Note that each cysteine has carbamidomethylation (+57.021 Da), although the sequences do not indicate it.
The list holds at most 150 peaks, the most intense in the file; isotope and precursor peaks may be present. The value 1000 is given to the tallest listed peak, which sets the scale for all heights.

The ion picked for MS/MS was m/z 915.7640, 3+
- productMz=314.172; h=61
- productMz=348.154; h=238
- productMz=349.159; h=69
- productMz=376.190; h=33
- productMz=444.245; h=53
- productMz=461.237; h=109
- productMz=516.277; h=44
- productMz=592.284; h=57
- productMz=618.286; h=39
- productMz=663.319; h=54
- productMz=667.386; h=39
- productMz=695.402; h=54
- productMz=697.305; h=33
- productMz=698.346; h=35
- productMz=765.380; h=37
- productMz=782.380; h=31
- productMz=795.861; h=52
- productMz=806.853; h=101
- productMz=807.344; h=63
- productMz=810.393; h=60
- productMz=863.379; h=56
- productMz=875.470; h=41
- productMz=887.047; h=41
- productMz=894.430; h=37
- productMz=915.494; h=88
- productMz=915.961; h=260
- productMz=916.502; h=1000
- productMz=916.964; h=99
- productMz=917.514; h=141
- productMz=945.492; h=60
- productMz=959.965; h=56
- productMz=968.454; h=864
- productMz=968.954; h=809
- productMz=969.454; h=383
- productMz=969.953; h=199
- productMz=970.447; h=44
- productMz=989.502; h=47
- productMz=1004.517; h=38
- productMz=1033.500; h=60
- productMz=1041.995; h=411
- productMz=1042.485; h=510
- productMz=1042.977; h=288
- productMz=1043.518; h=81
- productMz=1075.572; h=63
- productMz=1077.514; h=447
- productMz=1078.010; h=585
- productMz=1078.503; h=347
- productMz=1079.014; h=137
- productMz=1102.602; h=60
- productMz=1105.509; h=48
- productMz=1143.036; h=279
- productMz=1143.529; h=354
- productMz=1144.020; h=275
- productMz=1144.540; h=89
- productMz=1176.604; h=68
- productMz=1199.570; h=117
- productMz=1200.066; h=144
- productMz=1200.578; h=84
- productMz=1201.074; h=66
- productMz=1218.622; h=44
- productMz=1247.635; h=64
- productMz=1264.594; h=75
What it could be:
- FAELMAFPIIPCDLCGTQENLQR, carrying a sodium ion in place of a proton (+21.982 Da) at an undetermined site (tentative, 40%)
Observed mass: 2744.270 Da
Explained peaks: int. AEL (314.172), b3+ (348.154), b3+ M+1 (349.159), b4+ (461.237), b5+ (592.284), b6+ (663.319), y13++ (806.853), b7+ (810.393), y14++ (863.379), y8+ (945.492), y16++ (968.454), y16++ M+1 (968.954), y16++ M+2 (969.454), y16++ M+3 (969.953), y17-NH3++ (1033.500), y17++ (1041.995), y18++ (1077.514), y18++ M+1 (1078.010), y18++ M+2 (1078.503), y18++ M+3 (1079.014), y9+ (1105.509), y19++ (1143.036), y19++ M+1 (1143.529), y20++ (1199.570), y20++ M+1 (1200.066)

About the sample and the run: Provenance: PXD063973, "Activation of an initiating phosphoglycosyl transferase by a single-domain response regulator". Sample source (organism): Myxococcus xanthus DK 1622. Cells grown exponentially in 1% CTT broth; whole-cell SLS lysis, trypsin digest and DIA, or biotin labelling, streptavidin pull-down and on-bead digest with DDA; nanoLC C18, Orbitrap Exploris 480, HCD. Sample conditions: strain: DK1622 background; material: cells. The peptides come from proteins digested with trypsin. Instrument: Orbitrap Exploris 480; fragmentation: HCD.